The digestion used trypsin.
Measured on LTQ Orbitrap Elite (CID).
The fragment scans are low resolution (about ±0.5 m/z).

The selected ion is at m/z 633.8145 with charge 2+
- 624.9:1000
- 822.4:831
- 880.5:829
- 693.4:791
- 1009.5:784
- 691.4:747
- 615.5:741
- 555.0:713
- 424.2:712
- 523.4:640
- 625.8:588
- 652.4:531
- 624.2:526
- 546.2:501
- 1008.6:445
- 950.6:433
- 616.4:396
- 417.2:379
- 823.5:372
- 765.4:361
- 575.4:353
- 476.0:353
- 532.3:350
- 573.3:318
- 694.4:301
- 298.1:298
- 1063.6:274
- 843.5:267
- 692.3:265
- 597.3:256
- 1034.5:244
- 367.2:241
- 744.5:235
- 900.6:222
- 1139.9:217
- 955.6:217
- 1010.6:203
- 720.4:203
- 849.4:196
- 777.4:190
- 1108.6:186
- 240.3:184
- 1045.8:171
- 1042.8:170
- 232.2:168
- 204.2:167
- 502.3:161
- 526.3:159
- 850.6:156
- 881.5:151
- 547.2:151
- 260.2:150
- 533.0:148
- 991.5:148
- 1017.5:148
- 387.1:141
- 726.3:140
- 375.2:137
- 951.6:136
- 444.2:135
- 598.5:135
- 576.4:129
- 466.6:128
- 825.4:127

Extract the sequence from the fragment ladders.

Charge 2+ and m/z 633.8145 put the neutral mass of the precursor at 1265.614 Da.

y ions: C-terminus first, starting mass water plus a proton (19.018):
y2 204.2: +185.2 = a gap (could be A + N, or G + K/Q, in either order)
y3 367.2: +163.0 = Y
y4 424.2: +57.0 = G
y5 523.4: +99.2 = V
y6 652.4: +129.0 = E
y7 765.4: +113.0 = L/I
y8 880.5: +115.1 = D
y9 1009.5: +129.0 = E
y10 1108.6: +99.1 = V
Final y -> MH+: 158.0 = a gap (could be A + S, or G + T, in either order)

The b ions, taken from the N-terminus, build up from a proton (1.007):
b? 387.1: +386.1 = a gap, not read here
b? 502.3: +115.2 = D
b? 744.5: +242.2 = a gap (could be E + L/I, or K/Q + N, in either order)
b? 843.5: +99.0 = V
b? 900.6: +57.1 = G
b? 1063.6: +163.0 = Y
Interval from the last b ion to the full peptide (MH+ less H2O): 185.0 = a gap (could be A + N, or G + K/Q, in either order)

These singly charged ions give only part of the sequence: [158.0 Da]VEDLEVGY[185.2 Da]. Any L could be I.

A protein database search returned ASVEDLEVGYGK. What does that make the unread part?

158.0 Da is AS, whose residues add up to 158.069.
185.2 Da is GK, whose residues add up to 185.116.
Whole peptide: calculated 1265.614 Da, measured 1265.614.

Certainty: 0.99
Annotated peaks:
- 204.2: y2
- 240.3: b3-H2O
- 367.2: y3
- 387.1: b4
- 424.2: y4
- 502.3: b5
- 523.4: y5
- 555.0: y10++
- 597.3: b6-H2O
- 624.9: prec-H2O++
- 652.4: y6
- 726.3: b7-H2O
- 744.5: b7
- 765.4: y7
- 825.4: b8-H2O
- 843.5: b8
- 880.5: y8
- 881.5: y8 13C
- 900.6: b9
- 991.5: y9-H2O
- 1009.5: y9
- 1010.6: y9 13C
- 1063.6: b10
- 1108.6: y10